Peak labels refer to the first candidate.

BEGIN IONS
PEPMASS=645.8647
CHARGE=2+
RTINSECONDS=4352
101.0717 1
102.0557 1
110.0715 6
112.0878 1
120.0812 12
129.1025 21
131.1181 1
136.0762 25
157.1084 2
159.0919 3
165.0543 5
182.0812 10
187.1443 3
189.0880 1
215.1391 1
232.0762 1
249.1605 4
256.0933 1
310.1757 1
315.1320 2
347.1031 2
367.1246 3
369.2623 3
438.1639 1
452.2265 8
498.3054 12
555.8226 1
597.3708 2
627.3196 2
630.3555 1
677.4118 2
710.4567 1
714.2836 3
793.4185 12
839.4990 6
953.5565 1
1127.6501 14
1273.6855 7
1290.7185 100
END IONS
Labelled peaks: 102.0557 -> imm. E | 112.0878 -> imm. R-NH3 | 136.0762 -> imm. Y | 182.0812 -> y1 | 452.2265 -> y3 | 498.3054 -> b4 | 597.3708 -> b5 | 710.4567 -> b6 | 793.4185 -> y6 | 839.4990 -> b7 | 953.5565 -> b8 | 1290.7185 -> prec
Proposed peptides:
1. RLIDVLENRY 0.99
Precursor error: +4.4 ppm | Bonds covered: 6 of 9 | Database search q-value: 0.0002 | Measured neutral mass: 1289.715 Da | Stretches of unproven order: R1-D4

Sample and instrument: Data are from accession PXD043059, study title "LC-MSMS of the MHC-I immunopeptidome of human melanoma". The material is from Homo sapiens. No protease was added before measurement. Instrument = orbitrap.